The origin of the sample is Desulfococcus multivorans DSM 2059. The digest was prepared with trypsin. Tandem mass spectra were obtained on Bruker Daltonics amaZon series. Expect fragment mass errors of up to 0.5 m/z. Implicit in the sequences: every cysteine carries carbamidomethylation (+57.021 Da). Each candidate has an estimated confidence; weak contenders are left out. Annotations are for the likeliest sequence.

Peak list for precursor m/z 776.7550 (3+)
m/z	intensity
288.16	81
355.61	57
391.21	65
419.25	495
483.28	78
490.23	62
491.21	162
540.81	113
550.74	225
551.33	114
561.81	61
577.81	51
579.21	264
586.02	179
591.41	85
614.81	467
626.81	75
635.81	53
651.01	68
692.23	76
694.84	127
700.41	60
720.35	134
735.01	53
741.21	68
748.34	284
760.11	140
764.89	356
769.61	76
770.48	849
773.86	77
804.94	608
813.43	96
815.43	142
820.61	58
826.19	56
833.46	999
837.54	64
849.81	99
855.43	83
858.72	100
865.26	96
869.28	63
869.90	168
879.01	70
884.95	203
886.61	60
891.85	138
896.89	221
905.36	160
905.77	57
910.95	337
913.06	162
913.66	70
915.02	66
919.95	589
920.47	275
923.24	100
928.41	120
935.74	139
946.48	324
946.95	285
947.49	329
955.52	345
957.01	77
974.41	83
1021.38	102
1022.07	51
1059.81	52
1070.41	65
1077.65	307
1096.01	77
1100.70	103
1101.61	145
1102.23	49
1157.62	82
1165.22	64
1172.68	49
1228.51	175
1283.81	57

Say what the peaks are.
- 288.16: y2
- 419.25: y3
- 490.23: y4
- 591.41: y5
- 720.35: y6
- 833.46: y7
- 946.48: y8
- 1100.70: y10
- 550.74: y10^2
- 635.81: y12^2
- 884.95: y17^2
- 913.06: y18^2
- 1157.62: b12
- 579.21: b12^2
- 1228.51: b13
- 614.81: b13^2
- 748.34: b16^2
- 804.94: b17^2
- 869.90: b18^2
- 919.95: b19^2
- 955.52: b20^2
- 1021.38: b21^2
- 1077.65: b22^2
- 815.43: y7-H2O
- 855.43: b9-H2O
- 910.95: b19-H2O^2

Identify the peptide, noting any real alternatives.
ELGGFGVNVNAVAPGLIETAMLR (prob. 0.99)